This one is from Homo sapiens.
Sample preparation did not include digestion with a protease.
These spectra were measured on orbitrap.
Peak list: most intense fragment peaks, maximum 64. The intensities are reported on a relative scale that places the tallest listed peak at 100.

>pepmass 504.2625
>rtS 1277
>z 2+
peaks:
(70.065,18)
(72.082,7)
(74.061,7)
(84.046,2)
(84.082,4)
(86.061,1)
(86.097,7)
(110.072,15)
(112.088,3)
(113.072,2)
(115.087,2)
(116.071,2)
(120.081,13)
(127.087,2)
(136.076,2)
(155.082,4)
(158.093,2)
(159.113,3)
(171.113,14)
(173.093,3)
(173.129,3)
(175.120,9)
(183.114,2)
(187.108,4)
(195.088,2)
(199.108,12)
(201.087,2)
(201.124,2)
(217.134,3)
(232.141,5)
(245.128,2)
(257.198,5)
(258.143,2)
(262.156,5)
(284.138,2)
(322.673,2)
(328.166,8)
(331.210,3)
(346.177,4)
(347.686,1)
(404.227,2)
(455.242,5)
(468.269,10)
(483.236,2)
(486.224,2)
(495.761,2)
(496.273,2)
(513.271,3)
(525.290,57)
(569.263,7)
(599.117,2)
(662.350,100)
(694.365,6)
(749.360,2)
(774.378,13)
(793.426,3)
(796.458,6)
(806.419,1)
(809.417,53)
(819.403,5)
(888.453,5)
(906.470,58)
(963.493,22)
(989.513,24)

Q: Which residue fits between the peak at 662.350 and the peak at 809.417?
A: Measured gap 147.067 versus residue mass 147.068: a match to phenylalanine (F).

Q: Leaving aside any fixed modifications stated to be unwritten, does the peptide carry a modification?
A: No.

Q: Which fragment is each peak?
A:
  662.350 y6
  906.470 y8
  525.290 y5
  809.417 y7
  70.065 imm(P)
  110.072 imm(H)
  171.113 a2
  120.081 imm(F)
  199.108 b2
  468.269 y4
  175.120 y1
  328.166 b3-H2O
  72.082 imm(V)
  74.061 a1
  232.141 y2
  455.242 a4
  346.177 b3
  217.134 int(PF-CO)
  331.210 y3
  112.088 imm(R-NH3)
  195.088 int(HG)
  483.236 b4
  245.128 int(PF)
  158.093 y1-NH3

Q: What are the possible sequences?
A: TPFHGHVGR - confident, 99%